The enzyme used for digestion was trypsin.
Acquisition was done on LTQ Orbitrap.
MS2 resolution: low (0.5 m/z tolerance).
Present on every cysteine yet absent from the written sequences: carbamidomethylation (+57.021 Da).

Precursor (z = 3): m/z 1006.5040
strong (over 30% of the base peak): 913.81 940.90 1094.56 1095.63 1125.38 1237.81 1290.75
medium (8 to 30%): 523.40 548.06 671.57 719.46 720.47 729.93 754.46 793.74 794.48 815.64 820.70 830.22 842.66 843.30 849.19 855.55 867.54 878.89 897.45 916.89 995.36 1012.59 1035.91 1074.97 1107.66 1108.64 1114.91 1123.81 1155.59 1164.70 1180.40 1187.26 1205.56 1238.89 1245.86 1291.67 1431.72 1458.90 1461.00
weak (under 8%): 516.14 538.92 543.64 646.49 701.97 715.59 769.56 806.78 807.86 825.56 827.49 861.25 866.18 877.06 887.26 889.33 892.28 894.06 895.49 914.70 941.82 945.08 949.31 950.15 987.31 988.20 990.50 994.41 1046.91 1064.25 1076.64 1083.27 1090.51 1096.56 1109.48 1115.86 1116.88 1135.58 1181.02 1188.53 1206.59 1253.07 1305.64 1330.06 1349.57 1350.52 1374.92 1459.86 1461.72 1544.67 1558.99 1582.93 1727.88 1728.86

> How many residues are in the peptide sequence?
Length: 29 residues.

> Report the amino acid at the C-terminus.
It is lysine (K).

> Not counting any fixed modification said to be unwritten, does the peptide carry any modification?
Modified: yes (phosphorylation on S5).

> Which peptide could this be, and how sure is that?
TAFGS[+79.9663]PQPEPLPEKPAPVPAATPEVNPAK
How sure: good, 90%
Other possibilities: T[+79.9663]AFGSPQPEPLPEKPAPVPAATPEVNPAK [speculative, 5%]
The peaks do not settle the modification site.

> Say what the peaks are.
548.06 = y11^2 | 729.93 = y15^2 | 754.46 = y7 | 815.64 = b16-H3PO4^2 | 855.55 = y8 | 897.45 = b9-H3PO4 | 913.81 = b18-H3PO4^2 | 994.41 = b10-H3PO4 | 995.36 = b9 | 1094.56 = y11 | 1095.63 = y11 13C | 1107.66 = b11-H3PO4 | 1108.64 = b11-H3PO4 13C | 1123.81 = b22-H2O^2 | 1125.38 = y22^2 | 1188.53 = b11-NH3 | 1205.56 = b11 | 1206.59 = b11 13C | 1237.81 = y24^2 | 1245.86 = b24^2 | 1290.75 = y13 | 1291.67 = y13 13C | 1431.72 = b13 | 1458.90 = y15 or y28^2 | 1461.72 = b14-H3PO4 | 1727.88 = b16 | 1728.86 = b16 13C

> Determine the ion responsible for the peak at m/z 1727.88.
m/z 1727.88 = b16; the first 16 residues (TAFGSPQPEPLPEKPA), charge 1+.

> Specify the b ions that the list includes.
b9, b11, b13, b16 and b24.

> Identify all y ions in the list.
y7, y8, y11, y13, y15, y22 and y24.